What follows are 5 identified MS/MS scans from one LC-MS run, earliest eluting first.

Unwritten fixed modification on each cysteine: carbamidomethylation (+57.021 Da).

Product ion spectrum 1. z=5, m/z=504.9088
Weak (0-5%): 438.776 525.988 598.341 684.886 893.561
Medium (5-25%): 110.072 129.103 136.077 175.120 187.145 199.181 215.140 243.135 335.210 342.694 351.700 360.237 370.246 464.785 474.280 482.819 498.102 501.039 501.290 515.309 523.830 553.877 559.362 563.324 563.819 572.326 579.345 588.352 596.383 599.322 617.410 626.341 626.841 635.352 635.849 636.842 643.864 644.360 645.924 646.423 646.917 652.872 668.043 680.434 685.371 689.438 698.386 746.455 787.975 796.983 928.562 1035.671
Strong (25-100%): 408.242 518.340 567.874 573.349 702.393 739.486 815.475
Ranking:
#1 KIKDRLPLAVVGSNTIIEVNGKR: 99%
Measured neutral mass: 2519.508 Da | Order not shown by the fragments: K1-L8, G21-K22
Ion assignments: {"175.12": "y_1+", "360.24": "y_3+", "474.28": "y_4+", "573.35": "y_5+", "702.39": "y_6+", "351.70": "y_6++", "815.48": "y_7+", "408.24": "y_7++", "928.56": "y_8+", "464.79": "y_8++", "515.31": "y_9++", "572.33": "y_10++", "644.36": "y_12++", "482.82": "b_8++", "1035.67": "b_9+", "518.34": "b_9++", "567.87": "b_10++", "617.41": "b_11++", "645.92": "b_12++", "689.44": "b_13++", "746.46": "b_14++", "796.98": "b_15++", "685.37": "y_6-NH3+", "342.69": "y_6-H2O++", "563.32": "y_10-H2O++", "563.82": "y_10-NH3++", "635.35": "y_12-H2O++", "635.85": "y_12-NH3++", "684.89": "y_13-H2O++", "559.36": "b_10-NH3++", "680.43": "b_13-H2O++", "787.98": "b_15-H2O++", "187.15": "TI-CO internal", "215.14": "TI internal", "243.14": "IE internal", "646.42": "b_12++ 13C"}

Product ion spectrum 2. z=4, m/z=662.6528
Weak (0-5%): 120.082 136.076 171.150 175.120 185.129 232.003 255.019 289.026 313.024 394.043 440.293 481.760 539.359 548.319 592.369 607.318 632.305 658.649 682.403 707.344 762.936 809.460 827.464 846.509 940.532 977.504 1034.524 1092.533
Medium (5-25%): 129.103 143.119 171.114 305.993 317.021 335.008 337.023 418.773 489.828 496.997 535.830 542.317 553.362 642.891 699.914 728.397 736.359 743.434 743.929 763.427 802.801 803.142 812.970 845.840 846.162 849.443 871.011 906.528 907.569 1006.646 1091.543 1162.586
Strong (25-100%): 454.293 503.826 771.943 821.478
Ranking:
#1 IKDRLPLAVVGSNTIIEVNGKRVR: 90%
Measured neutral mass: 2646.582 Da | Order not shown by the fragments: I1-K2, D3-L7, I16-V23
Ion assignments: {"175.12": "y_1+", "535.83": "y_9++", "592.37": "y_10++", "642.89": "y_11++", "699.91": "y_12++", "743.43": "y_13++", "771.94": "y_14++", "821.48": "y_15++", "871.01": "y_16++", "906.53": "y_17++", "802.80": "y_22+++", "418.77": "b_7++", "907.57": "b_8+", "454.29": "b_8++", "1006.65": "b_9+", "503.83": "b_9++", "553.36": "b_10++", "682.40": "b_13++", "940.53": "y_8-NH3+", "762.94": "y_14-H2O++", "763.43": "y_14-NH3++", "812.97": "y_15-NH3++", "143.12": "AV-CO internal", "171.11": "AV internal", "185.13": "LA internal", "743.93": "y_13++ 13C", "803.14": "y_22+++ 13C"}

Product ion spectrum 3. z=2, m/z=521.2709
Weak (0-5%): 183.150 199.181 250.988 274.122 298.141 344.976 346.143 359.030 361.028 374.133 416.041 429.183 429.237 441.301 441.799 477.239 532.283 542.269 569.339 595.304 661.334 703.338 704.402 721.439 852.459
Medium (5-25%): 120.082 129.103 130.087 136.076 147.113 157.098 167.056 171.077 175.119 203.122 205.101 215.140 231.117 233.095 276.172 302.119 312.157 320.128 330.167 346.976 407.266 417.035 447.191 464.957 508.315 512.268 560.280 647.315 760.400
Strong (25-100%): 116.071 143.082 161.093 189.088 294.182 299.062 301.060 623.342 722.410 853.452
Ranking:
#1 STMVN[Deamidated]TLFK: 99%
Measured neutral mass: 1040.527 Da | Order not shown by the fragments: S1-T2
Ion assignments: {"147.11": "y_1+", "294.18": "y_2+", "407.27": "y_3+", "508.32": "y_4+", "623.34": "y_5+", "722.41": "y_6+", "853.45": "y_7+", "189.09": "b_2+", "320.13": "b_3+", "129.10": "y_1-H2O+", "130.09": "y_1-NH3+", "276.17": "y_2-H2O+", "704.40": "y_6-H2O+", "171.08": "b_2-H2O+", "302.12": "b_3-H2O+", "161.09": "a_2+", "512.27": "precursor-H2O++", "203.12": "MV-CO internal", "205.10": "TM-CO internal", "215.14": "TL internal", "231.12": "MV internal", "233.10": "TM internal", "312.16": "N[Deamidated]TL-H2O internal", "330.17": "N[Deamidated]TL internal", "346.14": "MVN[Deamidated] internal", "429.24": "VN[Deamidated]TL internal", "447.19": "TMVN[Deamidated] internal", "477.24": "N[Deamidated]TLF internal", "120.08": "Imm-F"}

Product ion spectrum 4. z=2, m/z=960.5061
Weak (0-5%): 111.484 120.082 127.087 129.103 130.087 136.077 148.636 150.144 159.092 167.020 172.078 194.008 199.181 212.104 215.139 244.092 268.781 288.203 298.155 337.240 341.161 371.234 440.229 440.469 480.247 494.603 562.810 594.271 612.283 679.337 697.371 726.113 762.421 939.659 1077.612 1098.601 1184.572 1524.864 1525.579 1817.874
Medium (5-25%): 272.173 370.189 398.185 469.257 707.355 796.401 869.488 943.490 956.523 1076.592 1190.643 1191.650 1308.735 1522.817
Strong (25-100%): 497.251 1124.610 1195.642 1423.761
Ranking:
#1 GPGWVN[Deamidated]LAPASPGQLTTPR: 99%
Measured neutral mass: 1918.998 Da | Order not shown by the fragments: G1-G3, P9-A10, P12-T17, P18-R19
Ion assignments: {"272.17": "y_2+", "869.49": "y_8+", "956.52": "y_9+", "1124.61": "y_11+", "562.81": "y_11++", "1195.64": "y_12+", "1308.74": "y_13+", "1423.76": "y_14+", "1522.82": "y_15+", "212.10": "b_3+", "398.19": "b_4+", "497.25": "b_5+", "612.28": "b_6+", "796.40": "b_8+", "594.27": "b_6-H2O+", "707.36": "b_7-H2O+", "127.09": "a_2+", "370.19": "a_4+", "469.26": "a_5+", "215.14": "LT internal", "341.16": "PGW internal", "440.23": "PGWV internal", "159.09": "Imm-W"}

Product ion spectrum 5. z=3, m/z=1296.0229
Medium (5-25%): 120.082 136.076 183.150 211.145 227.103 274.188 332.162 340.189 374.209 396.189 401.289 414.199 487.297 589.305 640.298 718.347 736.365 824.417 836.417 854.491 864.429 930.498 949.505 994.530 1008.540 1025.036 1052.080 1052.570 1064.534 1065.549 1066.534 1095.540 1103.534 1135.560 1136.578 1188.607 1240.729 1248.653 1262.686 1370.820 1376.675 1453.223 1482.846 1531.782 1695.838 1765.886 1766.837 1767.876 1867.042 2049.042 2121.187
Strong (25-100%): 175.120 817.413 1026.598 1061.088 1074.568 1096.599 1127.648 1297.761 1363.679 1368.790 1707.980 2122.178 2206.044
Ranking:
#1 PIYISFDIDALDPAYAPGTGTPEIAGLTPSQALEIIR: 99%
Measured neutral mass: 3885.047 Da | Order not shown by the fragments: P1-I2, S5-D7, P13-A14, P17-T21, P22-I24, P29-E34
Ion assignments: {"175.12": "y_1+", "401.29": "y_3+", "1026.60": "y_9+", "1127.65": "y_10+", "1240.73": "y_11+", "1297.76": "y_12+", "1368.79": "y_13+", "1707.98": "y_16+", "854.49": "y_16++", "2121.19": "y_21+", "1061.09": "y_21++", "1096.60": "y_22++", "211.15": "b_2+", "374.21": "b_3+", "487.30": "b_4+", "836.42": "b_7+", "949.51": "b_8+", "1064.53": "b_9+", "1135.56": "b_10+", "1248.65": "b_11+", "1363.68": "b_12+", "1531.78": "b_14+", "1765.89": "b_16+", "1052.08": "y_21-H2O++", "1052.57": "y_21-NH3++", "183.15": "a_2+", "227.10": "PE internal", "332.16": "PAY internal", "340.19": "PEI internal", "414.20": "TPSQ internal", "120.08": "Imm-F", "136.08": "Imm-Y", "2122.18": "y_21+ 13C"}

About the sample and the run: Sample origin: Homo sapiens. Digestion enzyme: trypsin. Peptides were fragmented with HCD.